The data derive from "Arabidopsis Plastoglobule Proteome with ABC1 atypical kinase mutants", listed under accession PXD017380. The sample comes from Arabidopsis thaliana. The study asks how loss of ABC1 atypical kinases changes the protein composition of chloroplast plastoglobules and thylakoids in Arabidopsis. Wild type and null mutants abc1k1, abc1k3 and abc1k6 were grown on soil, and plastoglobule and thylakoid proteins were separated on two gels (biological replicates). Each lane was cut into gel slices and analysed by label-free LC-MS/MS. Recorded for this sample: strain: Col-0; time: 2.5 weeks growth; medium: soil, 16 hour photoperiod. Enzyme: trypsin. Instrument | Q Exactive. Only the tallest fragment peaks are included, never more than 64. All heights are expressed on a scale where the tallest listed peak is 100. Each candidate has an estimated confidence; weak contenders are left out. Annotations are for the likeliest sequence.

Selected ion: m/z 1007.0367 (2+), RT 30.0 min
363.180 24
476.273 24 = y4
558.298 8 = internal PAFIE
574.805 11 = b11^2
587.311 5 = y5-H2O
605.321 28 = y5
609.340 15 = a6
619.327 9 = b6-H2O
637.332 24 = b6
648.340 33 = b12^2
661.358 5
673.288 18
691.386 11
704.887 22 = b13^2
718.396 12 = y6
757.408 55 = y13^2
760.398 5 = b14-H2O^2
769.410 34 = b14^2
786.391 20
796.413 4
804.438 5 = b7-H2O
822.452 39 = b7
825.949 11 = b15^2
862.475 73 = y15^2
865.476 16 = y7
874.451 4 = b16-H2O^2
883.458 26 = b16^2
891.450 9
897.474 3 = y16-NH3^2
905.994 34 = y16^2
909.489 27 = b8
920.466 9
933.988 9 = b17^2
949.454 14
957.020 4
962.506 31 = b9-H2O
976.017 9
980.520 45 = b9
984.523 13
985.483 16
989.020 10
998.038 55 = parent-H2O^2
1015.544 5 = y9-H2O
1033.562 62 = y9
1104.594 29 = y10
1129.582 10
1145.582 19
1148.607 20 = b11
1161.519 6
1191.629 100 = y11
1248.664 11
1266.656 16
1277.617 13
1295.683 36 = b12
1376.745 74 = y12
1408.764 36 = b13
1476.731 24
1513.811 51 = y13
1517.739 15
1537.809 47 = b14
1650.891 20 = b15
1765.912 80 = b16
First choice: TTSPIHK[+57.0215]SAPAFIELDTK (confidence 0.90)
Modified residues: carbamidomethylation on K7
Formula: C90H145N23O29
Calculated monoisotopic mass: 2012.0579 Da
Error: +0.5 ppm
Backbone bonds with an ion: 14 of 17
From protein: ATP synthase subunit beta, chloroplastic (atpB, P19366)
Position in protein: 128-145
Taxon: Arabidopsis thaliana
Measured neutral mass: 2012.059 Da